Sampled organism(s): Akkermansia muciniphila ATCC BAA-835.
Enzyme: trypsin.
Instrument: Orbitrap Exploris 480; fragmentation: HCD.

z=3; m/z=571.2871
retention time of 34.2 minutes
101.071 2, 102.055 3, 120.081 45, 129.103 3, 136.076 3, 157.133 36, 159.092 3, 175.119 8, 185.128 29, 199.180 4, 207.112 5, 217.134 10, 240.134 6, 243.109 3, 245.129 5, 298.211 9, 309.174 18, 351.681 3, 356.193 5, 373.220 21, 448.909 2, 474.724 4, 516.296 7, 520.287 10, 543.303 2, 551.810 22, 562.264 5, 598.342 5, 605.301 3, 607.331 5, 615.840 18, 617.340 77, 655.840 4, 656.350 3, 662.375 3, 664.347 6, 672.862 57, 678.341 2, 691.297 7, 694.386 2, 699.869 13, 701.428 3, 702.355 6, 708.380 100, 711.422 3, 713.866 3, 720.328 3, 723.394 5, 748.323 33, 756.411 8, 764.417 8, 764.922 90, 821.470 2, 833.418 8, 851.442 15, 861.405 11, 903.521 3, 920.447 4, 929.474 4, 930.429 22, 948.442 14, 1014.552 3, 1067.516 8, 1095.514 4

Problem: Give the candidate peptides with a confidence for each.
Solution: {"RFEEEGISFPFPTR": 0.99}

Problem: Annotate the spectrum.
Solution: 102.055 immonium E, 120.081 immonium F, 175.119 y1, 309.174 y5 2+, 356.193 y3-NH3, 373.220 y3, 474.724 b8 2+, 520.287 y4, 562.264 b4, 617.340 y5, 720.328 a6, 748.323 b6, 764.417 y6, 833.418 a7, 851.442 y7, 861.405 b7, 920.447 a8, 930.429 b8-H2O, 948.442 b8, 1067.516 a9, 1095.514 b9